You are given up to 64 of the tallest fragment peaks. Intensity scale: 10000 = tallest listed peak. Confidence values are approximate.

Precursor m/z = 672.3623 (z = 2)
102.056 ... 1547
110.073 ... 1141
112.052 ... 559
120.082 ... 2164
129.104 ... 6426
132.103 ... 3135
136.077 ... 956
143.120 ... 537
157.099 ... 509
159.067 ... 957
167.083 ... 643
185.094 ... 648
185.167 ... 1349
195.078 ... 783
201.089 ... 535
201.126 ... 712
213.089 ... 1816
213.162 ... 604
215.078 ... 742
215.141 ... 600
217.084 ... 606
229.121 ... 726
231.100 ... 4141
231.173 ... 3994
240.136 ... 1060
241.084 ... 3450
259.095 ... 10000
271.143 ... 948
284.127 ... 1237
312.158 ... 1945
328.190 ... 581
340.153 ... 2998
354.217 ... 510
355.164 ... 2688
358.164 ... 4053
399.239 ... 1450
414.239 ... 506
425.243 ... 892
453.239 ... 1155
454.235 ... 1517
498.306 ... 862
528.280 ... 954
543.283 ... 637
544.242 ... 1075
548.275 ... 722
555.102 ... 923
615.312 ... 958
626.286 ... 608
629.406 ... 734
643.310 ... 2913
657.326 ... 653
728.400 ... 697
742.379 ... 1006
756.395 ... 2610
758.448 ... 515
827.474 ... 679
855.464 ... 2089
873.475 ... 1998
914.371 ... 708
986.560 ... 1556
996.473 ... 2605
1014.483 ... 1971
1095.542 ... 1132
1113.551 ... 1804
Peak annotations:
| m/z | ion |
|---|---|
| 132.103 | y1 |
| 231.173 | y2 |
| 629.406 | y6 |
| 758.448 | y7 |
| 873.475 | y8 |
| 986.560 | y9 |
| 259.095 | b2 |
| 358.164 | b3 |
| 1014.483 | b9 |
| 1113.551 | b10 |
| 213.162 | y2-18 |
| 855.464 | y8-18 |
| 241.084 | b2-18 |
| 340.153 | b3-18 |
| 453.239 | b4-18 |
| 996.473 | b9-18 |
| 1095.542 | b10-18 |
| 548.275 | b10-18^2+ |
| 102.056 | a1 |
| 231.100 | a2 |
| 201.126 | int(EV-28) |
| 229.121 | int(EV) |
| 271.143 | int(GNV) |
| 328.190 | int(VID) |
| 399.239 | int(KGNV) |
Top candidate: EEVIDEKGNVVL [confident]
Chemical formula: C58H98N14O22; Matched intensity: 54%; Bond coverage: 8 of 11; Protein match: Rab3 GTPase-activating protein catalytic subunit (RAB3GAP1, Q15042); Position in protein: 710-721; Measured neutral mass: 1342.710 Da

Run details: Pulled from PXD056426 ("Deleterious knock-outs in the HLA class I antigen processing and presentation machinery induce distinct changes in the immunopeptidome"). Material from Homo sapiens was analysed. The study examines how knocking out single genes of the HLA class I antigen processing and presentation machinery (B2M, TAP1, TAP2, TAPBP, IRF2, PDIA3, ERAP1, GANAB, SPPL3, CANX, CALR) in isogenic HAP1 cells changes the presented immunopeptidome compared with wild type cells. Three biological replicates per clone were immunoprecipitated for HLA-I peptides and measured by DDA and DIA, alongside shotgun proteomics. The sample: strain: HAP1; material: cultured cells; extract: HLA class I immunopeptides (W6/32 immunoprecipitation). Undigested sample; no protease applied. Instrument: Q Exactive HF (fragmentation by HCD).